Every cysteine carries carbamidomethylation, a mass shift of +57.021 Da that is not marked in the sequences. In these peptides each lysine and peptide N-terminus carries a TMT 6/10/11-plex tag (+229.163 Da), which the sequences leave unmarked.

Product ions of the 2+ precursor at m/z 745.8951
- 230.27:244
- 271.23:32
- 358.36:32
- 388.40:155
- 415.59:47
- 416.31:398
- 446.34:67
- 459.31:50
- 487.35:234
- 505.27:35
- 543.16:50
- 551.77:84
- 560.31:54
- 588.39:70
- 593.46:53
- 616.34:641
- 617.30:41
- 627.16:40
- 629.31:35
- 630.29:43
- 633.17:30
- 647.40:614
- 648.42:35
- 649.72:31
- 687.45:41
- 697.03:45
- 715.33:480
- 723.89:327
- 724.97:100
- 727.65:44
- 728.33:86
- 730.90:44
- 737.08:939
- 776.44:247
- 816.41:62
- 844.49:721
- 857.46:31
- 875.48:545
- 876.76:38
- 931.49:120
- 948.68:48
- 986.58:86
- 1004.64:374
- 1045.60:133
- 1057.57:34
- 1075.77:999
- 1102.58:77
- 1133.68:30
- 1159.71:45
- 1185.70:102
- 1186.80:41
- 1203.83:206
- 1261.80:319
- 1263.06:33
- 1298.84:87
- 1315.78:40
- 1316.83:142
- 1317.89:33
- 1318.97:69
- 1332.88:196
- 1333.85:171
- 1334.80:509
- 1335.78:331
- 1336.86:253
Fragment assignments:
  446.34 y4
  560.31 y5
  647.40 y6
  776.44 y7
  875.48 y8
  1004.64 y9
  1075.77 y10
  416.31 b1
  487.35 b2
  616.34 b3
  715.33 b4
  844.49 b5
  931.49 b6
  1045.60 b7
  1102.58 b8
  1203.83 b9
  1316.83 b10
  271.23 y2-NH3
  629.31 y6-H2O
  630.29 y6-NH3
  857.46 y8-H2O
  986.58 y9-H2O
  1057.57 y10-H2O
  1185.70 b9-H2O
  1298.84 b10-H2O
  388.40 a1
  459.31 a2
  588.39 a3
  687.45 a4
  816.41 a5
  737.08 precursor-H2O++
  617.30 b3 isotope
  648.42 y6 isotope
  1186.80 b9-H2O isotope
  1317.89 b10 isotope
Proposed peptide: WAEVESNGTIR
Probability: 0.99
Modifications: only the fixed ones
Formula: C62[13C]4H104N17[15N]O21
Precursor error: +1.9 ppm
Share of listed intensity explained: 70%
Bonds covered: 10 of 10
Protein: Polymer-forming cytoskeletal family protein (PAPYR_5260, A0ABQ8UIC7)
Protein positions: 12-22
Organism: Paratrimastix pyriformis
Observed mass: 1489.776 Da
Order not shown by the fragments: none

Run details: Source species: Paratrimastix pyriformis. The sample: material: cells; tmt channels: differential centrifugation subcellular fractions (LOPIT). The proteins had been digested by trypsin. Note that the data were acquired on Orbitrap Fusion with CID fragmentation. Fragment m/z values are accurate only to about 0.5.